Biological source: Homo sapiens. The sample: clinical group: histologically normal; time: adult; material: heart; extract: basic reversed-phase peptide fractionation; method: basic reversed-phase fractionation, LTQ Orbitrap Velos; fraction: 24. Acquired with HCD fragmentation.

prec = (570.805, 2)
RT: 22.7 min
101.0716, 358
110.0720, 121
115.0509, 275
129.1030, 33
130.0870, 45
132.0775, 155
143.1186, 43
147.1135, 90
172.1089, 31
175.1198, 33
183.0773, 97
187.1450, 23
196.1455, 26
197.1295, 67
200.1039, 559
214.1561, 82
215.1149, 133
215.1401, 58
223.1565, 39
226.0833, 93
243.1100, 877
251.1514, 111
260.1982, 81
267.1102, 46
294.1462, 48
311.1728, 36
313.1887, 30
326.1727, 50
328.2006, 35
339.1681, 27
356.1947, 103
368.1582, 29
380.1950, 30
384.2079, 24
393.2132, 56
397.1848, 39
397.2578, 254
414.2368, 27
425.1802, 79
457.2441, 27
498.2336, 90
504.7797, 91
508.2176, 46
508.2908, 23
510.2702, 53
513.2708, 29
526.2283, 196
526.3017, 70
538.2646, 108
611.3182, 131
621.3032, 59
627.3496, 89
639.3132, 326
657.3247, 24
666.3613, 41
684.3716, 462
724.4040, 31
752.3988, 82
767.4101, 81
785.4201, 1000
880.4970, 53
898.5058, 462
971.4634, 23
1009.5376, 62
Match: [+43.0058]-AQITGTEHLK (prob. 99%)
Modified residues: carbamylation on the N-terminus; Intensity explained: 69%; Backbone bonds with an ion: 9 of 9; Protein match: PDZ and LIM domain protein 5 (PDLIM5, Q96HC4); Protein positions: 287-296; Organism: Homo sapiens; Precursor neutral mass: 1139.595 Da; Order not shown by the fragments: none
Matched peaks:
y1 147.1135
y2 260.1982
y3 397.2578
y4 526.3017
y5 627.3496
y6 684.3716
y7 785.4201
y7²⁺ 393.2132
y8 898.5058
b1 115.0509
b2 243.1100
b3 356.1947
b4 457.2441
y1-H2O 129.1030
y1-NH3 130.0870
y4-H2O 508.2908
y6-H2O 666.3613
y7-H2O 767.4101
y7-H2O²⁺ 384.2079
y8-H2O 880.4970
y9-NH3 1009.5376
y9-H2O²⁺ 504.7797
b2-NH3 226.0833
b3-NH3 339.1681
a2 215.1149
a3 328.2006
IT-CO internal 187.1450
IT-H2O internal 197.1295
IT internal 215.1401
HL-CO internal 223.1565
HL internal 251.1514
EH internal 267.1102
TEH internal 368.1582
EHL internal 380.1950
GTEH internal 425.1802
imm(Q) 101.0716
imm(H) 110.0720